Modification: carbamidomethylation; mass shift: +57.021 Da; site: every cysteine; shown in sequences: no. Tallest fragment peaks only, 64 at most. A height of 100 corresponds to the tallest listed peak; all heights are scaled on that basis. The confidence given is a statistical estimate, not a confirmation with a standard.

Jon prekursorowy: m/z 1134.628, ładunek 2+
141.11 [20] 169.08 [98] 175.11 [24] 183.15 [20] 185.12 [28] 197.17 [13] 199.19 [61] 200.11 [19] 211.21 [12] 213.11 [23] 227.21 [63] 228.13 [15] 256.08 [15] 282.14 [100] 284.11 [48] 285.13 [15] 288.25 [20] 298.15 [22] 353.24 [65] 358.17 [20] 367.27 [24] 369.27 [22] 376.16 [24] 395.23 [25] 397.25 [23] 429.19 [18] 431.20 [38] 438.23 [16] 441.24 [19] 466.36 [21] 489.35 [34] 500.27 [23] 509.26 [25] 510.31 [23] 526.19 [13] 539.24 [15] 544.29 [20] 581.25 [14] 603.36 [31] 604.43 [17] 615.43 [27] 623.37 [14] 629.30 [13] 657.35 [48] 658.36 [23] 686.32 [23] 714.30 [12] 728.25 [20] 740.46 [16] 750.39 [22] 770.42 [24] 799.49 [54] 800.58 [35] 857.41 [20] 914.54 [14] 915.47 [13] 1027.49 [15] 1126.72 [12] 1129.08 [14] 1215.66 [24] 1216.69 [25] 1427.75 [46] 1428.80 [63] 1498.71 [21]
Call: ILFDPAIAPDSTLDIGEVLLR
Conf.: 99%
Elemental formula: C104H170N24O32
Calculated monoisotopic mass: 2267.2413 Da
Explained intensity: 34%
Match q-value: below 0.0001
Observed mass: 2267.241 Da
Annotation:
| m/z | ion |
|---|---|
| 175.11 | y1 |
| 199.19 | a2 |
| 227.21 | b2 |
| 288.25 | y2 |
| 489.35 | b4 |
| 500.27 | y4 |
| 629.30 | y5 |
| 657.35 | b6 |
| 658.36 | b6 iso1 |
| 686.32 | y6 |
| 714.30 | y13^2 |
| 750.39 | y14^2 |
| 770.42 | b7 |
| 799.49 | y7 |
| 800.58 | y7 iso1 |
| 914.54 | y8 |
| 1027.49 | y9 |
| 1215.66 | y11 |
| 1427.75 | y13 |
| 1498.71 | y14 |

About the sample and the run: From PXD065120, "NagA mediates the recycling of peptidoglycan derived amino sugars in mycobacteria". The sample is from Mycolicibacterium smegmatis. Recorded for this sample: material: whole cells; medium: Middlebrook 7H9; time: mid-exponential phase (OD600 0.8); genotype: nagA deletion mutant. Proteolysis was carried out with trypsin. Note that the instrument was Orbitrap Fusion. Fragments were measured at unit resolution, so match them within 0.5 m/z.